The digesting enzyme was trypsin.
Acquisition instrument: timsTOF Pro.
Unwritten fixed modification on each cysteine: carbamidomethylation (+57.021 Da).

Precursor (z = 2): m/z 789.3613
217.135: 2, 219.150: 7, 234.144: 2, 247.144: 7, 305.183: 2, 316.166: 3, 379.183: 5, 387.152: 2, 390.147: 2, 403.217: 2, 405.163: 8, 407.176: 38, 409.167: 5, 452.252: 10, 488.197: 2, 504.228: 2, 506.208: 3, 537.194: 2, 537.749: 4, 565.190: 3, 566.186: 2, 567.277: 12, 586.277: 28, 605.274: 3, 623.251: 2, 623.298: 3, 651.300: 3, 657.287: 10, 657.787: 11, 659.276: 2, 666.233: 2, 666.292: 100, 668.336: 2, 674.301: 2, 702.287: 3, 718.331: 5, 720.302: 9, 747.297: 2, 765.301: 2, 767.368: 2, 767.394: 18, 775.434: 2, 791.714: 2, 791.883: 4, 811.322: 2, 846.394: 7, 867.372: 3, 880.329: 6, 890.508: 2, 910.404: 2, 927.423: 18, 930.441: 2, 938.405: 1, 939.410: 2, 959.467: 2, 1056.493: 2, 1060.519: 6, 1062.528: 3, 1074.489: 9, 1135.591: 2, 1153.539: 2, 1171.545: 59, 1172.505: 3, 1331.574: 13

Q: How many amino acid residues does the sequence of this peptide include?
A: Length: 13 residues.

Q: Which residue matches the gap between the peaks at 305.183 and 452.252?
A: Between the peaks lies a gap of 147.069, matching phenylalanine (F), for which the residue mass is 147.068.

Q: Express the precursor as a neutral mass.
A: 1576.708 Da, calculated as (m/z − 1.00728) × 2.

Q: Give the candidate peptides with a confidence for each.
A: FVCPFCTVDFASK - 0.99

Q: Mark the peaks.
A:
666.292: y11^2
1171.545: y10
407.176: b3
586.277: y10^2
767.394: y7
927.423: y8
1331.574: y11
567.277: y5
657.787: y11-18^2 isotope
452.252: y4
657.287: y11-18^2
1074.489: y9
720.302: internal PFCTVD
247.144: b2
219.150: a2
379.183: a3
537.749: y9^2
605.274: internal PFCTV
651.300: b5
506.208: internal PFCT
623.298: a5
565.190: internal CPFC
504.228: b4
305.183: y3
910.404: y8-17
1153.539: y10-18
811.322: b6
1056.493: y9-18
234.144: y2